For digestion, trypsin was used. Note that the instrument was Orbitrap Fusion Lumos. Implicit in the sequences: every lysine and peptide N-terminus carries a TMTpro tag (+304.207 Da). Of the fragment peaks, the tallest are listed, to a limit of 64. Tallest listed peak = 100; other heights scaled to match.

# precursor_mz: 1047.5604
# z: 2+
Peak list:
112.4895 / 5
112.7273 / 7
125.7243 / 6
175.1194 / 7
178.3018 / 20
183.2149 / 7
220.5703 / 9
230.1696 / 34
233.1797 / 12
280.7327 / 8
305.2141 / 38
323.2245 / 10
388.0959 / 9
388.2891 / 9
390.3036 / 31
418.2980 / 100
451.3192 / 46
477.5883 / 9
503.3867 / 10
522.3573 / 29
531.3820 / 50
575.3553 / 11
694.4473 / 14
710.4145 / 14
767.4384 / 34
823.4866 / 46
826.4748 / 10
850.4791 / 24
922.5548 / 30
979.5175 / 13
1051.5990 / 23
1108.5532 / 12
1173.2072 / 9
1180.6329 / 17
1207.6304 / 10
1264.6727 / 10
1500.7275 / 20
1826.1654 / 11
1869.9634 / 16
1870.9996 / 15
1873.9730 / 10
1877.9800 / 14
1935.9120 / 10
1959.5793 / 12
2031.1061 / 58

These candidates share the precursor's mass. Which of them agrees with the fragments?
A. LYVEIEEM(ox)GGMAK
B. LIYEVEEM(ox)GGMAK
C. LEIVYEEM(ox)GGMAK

Pick B, LIYEVEEM(ox)GGMAK. How many b and y ions does each candidate match? 8 for A, 11 for B and 8 for C.

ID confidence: 0.99
Fragment matches: {"y1": 451.3192, "y2": 522.3573, "y4": 710.4145, "y5": 767.4384, "b1": 418.2980, "b2": 531.3820, "b3": 694.4473, "b4": 823.4866, "b5": 922.5548, "b6": 1051.5990, "b7": 1180.6329, "y6-CH4SO": 850.4791, "y7-CH4SO": 979.5175, "y9-CH4SO": 1207.6304, "a1": 390.3036, "a2": 503.3867, "whole tag": 305.2141}